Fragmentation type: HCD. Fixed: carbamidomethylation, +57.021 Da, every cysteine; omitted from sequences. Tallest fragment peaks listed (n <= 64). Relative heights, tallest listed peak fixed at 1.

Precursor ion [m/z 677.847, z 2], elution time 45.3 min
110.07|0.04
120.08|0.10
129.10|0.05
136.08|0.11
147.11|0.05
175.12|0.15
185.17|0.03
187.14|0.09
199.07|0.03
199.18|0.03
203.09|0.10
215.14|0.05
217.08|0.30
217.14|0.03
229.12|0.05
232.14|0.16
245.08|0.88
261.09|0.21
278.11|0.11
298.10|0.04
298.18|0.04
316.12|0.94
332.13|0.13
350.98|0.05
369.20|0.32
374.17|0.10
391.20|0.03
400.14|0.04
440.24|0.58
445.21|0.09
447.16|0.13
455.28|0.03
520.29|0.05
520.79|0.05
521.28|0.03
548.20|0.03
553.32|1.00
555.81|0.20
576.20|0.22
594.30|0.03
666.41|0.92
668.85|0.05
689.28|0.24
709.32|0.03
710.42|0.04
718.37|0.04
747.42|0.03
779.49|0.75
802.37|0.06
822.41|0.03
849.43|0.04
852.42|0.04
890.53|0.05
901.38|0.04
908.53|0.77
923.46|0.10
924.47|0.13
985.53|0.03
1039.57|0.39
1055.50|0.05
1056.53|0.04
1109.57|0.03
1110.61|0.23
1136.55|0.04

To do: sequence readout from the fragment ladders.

A neutral mass of 1353.679 Da follows from the precursor at m/z 677.847 with charge 2+.

The y ladder begins at 19.018 (water plus a proton) and is read from the C-terminus:
y1 175.12: +156.10 = R
y2 232.14: +57.02 = G
y3 369.20: +137.06 = H
y4 440.24: +71.04 = A
y5 553.32: +113.08 = L/I
y6 666.41: +113.09 = L/I
y7 779.49: +113.08 = L/I
y8 908.53: +129.04 = E
y9 1039.57: +131.04 = M
y10 1110.61: +71.04 = A
What remains between the final y ion and the whole peptide (MH+)? 244.08 = tentatively D + E, or M(+15.99) + P, order unknown

b fragments, read from the N-terminus, starting with one proton (1.007):
b2 245.08: +244.07 = tentatively D + E, or M(+15.99) + P, order unknown
b3 316.12: +71.04 = A
b4 447.16: +131.04 = M
b5 576.20: +129.04 = E
b6 689.28: +113.08 = L/I
b7 802.37: +113.09 = L/I

So far the sequence reads <gap 244.07>AMELLLAHGR, with masses in place of the unread parts. L = Leu or Ile.

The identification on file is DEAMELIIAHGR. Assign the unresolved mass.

- DE: calculated 244.070, observed 244.07
The whole peptide comes to 1353.671 Da, against 1353.679 measured.

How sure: almost certain
Explained peaks:
* 110.07 = H immonium
* 175.12 = y1
* 203.09 = AM internal
* 217.08 = a2
* 232.14 = y2
* 245.08 = b2
* 261.09 = ME internal
* 298.10 = b3-H2O
* 316.12 = b3
* 332.13 = EAM internal
* 369.20 = y3
* 374.17 = MEL internal
* 440.24 = y4
* 445.21 = AMEL internal
* 447.16 = b4
* 520.29 = y9++
* 520.79 = y9++ M+1
* 553.32 = y5
* 555.81 = y10++
* 576.20 = b5
* 666.41 = y6
* 668.85 = prec-H2O++
* 689.28 = b6
* 779.49 = y7
* 802.37 = b7
* 908.53 = y8
* 1039.57 = y9
* 1110.61 = y10